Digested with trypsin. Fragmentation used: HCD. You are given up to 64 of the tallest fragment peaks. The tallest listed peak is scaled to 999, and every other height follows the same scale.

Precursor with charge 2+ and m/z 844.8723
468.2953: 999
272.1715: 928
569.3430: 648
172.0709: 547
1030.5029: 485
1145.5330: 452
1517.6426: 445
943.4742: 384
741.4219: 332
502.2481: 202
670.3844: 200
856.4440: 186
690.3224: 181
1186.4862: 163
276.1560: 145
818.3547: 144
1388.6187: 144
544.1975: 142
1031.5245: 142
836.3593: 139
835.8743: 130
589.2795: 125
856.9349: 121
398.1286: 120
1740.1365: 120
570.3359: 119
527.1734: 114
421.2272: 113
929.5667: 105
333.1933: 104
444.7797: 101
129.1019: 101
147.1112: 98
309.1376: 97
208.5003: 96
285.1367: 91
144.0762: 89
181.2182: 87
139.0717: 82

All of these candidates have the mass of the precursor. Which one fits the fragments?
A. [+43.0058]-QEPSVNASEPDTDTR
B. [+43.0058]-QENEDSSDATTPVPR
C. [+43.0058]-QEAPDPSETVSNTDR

Option B. Matched fragment ions of the b and y series: 3 for A, 13 for B and 3 for C.

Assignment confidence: firm, 99%
Explained peaks: 468.2953 -> y4 | 272.1715 -> y2 | 569.3430 -> y5 | 172.0709 -> b1 | 1030.5029 -> y10 | 1145.5330 -> y11 | 1517.6426 -> y14 | 943.4742 -> y9 | 741.4219 -> y7 | 670.3844 -> y6 | 856.4440 -> y8 | 1388.6187 -> y13 | 544.1975 -> b4 | 836.3593 -> prec-NH3^2+ | 835.8743 -> prec-H2O^2+ | 398.1286 -> b3-NH3 | 527.1734 -> b4-NH3 | 144.0762 -> a1